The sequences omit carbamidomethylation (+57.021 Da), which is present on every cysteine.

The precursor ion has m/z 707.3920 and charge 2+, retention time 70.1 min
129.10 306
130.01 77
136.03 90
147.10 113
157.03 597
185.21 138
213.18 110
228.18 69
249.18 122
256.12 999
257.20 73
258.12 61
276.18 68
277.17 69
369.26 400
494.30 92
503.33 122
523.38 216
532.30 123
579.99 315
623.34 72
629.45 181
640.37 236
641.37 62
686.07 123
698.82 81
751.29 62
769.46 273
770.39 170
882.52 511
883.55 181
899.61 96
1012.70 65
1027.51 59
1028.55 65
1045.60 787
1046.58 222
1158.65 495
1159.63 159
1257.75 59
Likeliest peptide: [+43.0058]-LVLYLEHNLEK, 0.90
PTMs: carbamylation on the N-terminus | Chemical formula: C65H104N16O19 | Monoisotopic mass: 1412.7664 Da | Share of listed intensity explained: 86% | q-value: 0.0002 | Stretches of unproven order: N8-L9
What each peak is: 256.12 [b2], 1045.60 [y8], 157.03 [b1], 882.52 [y7], 1158.65 [y9], 369.26 [b3], 579.99 [y9++], 129.10 [a1], 769.46 [y6], 640.37 [y5], 1046.58 [y8 M+1], 523.38 [y8++], 629.45 [y10++], 883.55 [y7 M+1], 770.39 [y6 M+1], 1159.63 [y9 M+1], 532.30 [b4], 503.33 [y4], 147.10 [y1], 136.03 [imm. Y], 623.34 [y5-NH3], 228.18 [a2], 276.18 [y2], 1028.55 [y8-NH3], 641.37 [y5 M+1], 751.29 [y6-H2O], 1257.75 [y10], 1027.51 [y8-H2O]

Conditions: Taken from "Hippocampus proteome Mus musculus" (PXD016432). The sample material stems from Mus musculus. Digestion was done with trypsin. Fragmentation was carried out by HCD, with Orbitrap Fusion ETD as the instrument. The fragment scans are low resolution (about ±0.5 m/z).